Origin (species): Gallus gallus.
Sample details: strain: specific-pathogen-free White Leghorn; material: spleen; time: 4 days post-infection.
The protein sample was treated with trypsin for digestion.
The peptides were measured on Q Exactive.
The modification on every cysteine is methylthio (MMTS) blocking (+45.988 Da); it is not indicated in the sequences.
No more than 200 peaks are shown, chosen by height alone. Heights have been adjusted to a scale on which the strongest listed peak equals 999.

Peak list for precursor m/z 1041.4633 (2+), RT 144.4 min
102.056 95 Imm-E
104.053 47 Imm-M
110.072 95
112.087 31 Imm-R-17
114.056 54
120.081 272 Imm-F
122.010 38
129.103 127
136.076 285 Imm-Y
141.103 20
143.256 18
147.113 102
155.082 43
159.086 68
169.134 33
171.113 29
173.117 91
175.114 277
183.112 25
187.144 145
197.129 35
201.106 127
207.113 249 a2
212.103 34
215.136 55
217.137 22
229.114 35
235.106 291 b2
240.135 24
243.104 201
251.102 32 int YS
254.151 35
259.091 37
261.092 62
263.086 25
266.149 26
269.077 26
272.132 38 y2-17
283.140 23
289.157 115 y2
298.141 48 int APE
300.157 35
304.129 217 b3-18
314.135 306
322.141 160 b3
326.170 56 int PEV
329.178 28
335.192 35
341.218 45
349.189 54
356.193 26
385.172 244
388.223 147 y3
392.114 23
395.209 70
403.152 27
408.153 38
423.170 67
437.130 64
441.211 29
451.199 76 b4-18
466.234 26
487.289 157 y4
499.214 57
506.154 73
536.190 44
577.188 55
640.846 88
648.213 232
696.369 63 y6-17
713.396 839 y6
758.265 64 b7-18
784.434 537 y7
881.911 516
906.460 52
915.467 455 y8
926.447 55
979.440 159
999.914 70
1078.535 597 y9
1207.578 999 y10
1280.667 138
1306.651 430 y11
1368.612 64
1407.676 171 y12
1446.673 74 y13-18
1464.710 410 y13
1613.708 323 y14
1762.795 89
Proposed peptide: AYSFCGTVEYMAPEVVNR, 99%
Modifications: only the fixed ones
Molecular formula: C91H136N22O28S3
Bond coverage: 14 of 17
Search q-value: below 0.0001
Order not fixed by the main ion series: A1-Y2, P13-E14, N17-R18